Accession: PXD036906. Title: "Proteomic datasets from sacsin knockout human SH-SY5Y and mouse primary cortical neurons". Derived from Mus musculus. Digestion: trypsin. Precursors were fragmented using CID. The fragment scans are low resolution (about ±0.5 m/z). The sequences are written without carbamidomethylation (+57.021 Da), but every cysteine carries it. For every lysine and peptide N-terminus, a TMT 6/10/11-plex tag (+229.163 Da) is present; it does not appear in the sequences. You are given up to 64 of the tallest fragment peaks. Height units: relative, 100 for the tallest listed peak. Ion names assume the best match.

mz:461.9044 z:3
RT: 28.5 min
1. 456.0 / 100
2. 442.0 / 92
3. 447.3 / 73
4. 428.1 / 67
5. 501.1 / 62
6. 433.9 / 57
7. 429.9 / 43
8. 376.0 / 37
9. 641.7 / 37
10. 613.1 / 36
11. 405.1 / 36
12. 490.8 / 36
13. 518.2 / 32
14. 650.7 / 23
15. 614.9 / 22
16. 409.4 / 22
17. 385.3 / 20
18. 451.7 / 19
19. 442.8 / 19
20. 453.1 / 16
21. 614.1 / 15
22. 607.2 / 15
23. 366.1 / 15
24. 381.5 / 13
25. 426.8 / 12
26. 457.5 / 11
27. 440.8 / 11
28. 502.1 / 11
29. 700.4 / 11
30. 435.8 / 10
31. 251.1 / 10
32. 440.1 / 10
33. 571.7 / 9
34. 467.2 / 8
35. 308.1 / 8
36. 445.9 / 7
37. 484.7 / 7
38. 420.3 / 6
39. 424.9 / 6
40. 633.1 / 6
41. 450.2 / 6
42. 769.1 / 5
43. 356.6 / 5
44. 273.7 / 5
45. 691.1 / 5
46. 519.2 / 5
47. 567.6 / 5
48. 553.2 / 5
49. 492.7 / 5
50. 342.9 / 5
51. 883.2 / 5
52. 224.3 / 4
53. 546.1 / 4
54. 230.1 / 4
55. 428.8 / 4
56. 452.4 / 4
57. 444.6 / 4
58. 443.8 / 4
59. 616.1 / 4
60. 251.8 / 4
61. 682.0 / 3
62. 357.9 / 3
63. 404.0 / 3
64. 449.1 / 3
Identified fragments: y4 at 404.0; y5 at 501.1; y5++ at 251.1; y6++ at 308.1; y9++ at 433.9; b3 at 518.2; b7 at 883.2; b7++ at 442.0; b8++ at 490.8; b6-H2O++ or y8-H2O++ at 376.0; y8++ or b6++ at 385.3; y6 or b4 at 614.9; p-H2O+++ at 456.0; y5 isotope at 502.1; b3 isotope at 519.2
ID: AGCPPGNPTAGR (98%)
Elemental formula: C54[13C]4H95N18[15N]O18S
Calculated mass: 1382.6928 Da
Precursor mass error: -1.0 ppm
Backbone bonds with an ion: 4 of 11
Protein match: Tryptophan--tRNA ligase, cytoplasmic (Wars1, P32921)
Residues: 64-75
Stretches of unproven order: A1-C3, P4-G6, T9-R12